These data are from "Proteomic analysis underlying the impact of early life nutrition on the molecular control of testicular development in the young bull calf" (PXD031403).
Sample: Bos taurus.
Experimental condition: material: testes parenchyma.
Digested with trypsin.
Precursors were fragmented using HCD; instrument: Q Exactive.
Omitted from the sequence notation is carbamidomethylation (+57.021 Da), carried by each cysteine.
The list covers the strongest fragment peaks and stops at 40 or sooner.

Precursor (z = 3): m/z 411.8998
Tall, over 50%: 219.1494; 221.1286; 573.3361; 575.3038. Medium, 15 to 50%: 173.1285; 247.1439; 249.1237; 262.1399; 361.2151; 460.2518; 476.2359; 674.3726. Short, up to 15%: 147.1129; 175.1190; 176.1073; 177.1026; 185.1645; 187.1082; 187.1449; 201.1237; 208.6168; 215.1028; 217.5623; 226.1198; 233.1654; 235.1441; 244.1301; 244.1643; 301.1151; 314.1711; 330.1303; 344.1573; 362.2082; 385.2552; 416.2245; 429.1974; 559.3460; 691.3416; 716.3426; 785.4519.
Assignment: TVTFANDLKPK
Confidence in the match: good, 90%
Alternative assignments: nothing close
Modifications: none; Molecular formula: C56H92N14O17; Monoisotopic mass: 1232.6765 Da; Share of listed intensity explained: 8%; Cleavages seen: 4 of 10; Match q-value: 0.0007; Order not fixed by the main ion series: T1-V2, T3-F4, A5-K9
Fragment ions: y1 (147.1129) | a2 (173.1285) | b2 (201.1237) | y2 (244.1643) | y7 (785.4519)